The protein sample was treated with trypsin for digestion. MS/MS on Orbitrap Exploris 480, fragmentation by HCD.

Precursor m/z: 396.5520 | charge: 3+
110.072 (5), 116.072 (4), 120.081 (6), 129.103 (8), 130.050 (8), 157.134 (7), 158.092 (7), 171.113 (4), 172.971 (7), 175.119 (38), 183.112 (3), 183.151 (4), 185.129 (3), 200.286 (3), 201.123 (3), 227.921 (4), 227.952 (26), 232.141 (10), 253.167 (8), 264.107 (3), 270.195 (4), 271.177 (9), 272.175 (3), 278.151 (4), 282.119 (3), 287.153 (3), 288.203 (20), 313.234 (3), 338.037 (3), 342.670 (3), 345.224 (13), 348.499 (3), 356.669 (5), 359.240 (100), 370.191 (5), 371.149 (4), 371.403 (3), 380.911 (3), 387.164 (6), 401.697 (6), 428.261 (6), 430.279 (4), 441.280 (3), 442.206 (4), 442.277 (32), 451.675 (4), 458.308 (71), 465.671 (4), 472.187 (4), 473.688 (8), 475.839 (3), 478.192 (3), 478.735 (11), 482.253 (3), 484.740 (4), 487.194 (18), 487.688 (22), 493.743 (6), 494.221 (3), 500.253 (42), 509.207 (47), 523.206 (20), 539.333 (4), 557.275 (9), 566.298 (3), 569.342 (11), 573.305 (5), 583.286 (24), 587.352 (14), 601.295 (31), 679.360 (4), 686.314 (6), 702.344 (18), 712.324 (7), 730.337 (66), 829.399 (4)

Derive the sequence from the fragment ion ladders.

The precursor's neutral mass is 1186.634 Da, given m/z 396.5520 and charge 3+.

Starting from water plus a proton (19.018), the y series reads from the C-terminus:
y1 175.119: +156.101 = R
y2 288.203: +113.084 = L/I
y3 359.240: +71.037 = A
y4 458.308: +99.068 = V
y5 587.352: +129.044 = E
MH+ minus the last y ion: 600.29 = unidentified residues

b ladder, read from the N-terminal end, beginning with a proton (1.007):
b2 270.195: +269.188 = a gap that could be L/I + R
b4 500.253: +230.058 = tentatively D + D
b5 601.295: +101.042 = T
b6 730.337: +129.042 = E
b7 829.399: +99.062 = V
Last b -> MH+ - H2O (whole peptide): 340.23 = unidentified residues

Sequence with mass gaps: (269.188 Da)(230.058 Da)TEVALR. I and L are not distinguished.

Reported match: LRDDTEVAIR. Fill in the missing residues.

269.188: LR, 269.185 by calculation
230.058: DD, 230.054 by calculation
Its calculated mass is 1186.631 Da, and the precursor gives 1186.634.

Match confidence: 0.99
Assigned peaks: internal AI-CO = 157.134 | y1-NH3 = 158.092 | internal VA = 171.113 | y1 = 175.119 | internal AI = 185.129 | b2-NH3 = 253.167 | b2 = 270.195 | y2-NH3 = 271.177 | y2 = 288.203 | b6-H2O(2+) = 356.669 | y3 = 359.240 | internal RDD = 387.164 | y4-NH3 = 441.280 | b8-NH3(2+) = 442.206 | y4 = 458.308 | b4 = 500.253 | y5-H2O = 569.342 | b5-H2O = 583.286 | y5 = 587.352 | b5 = 601.295 | a6 = 702.344 | b6-H2O = 712.324 | b6 = 730.337 | b7 = 829.399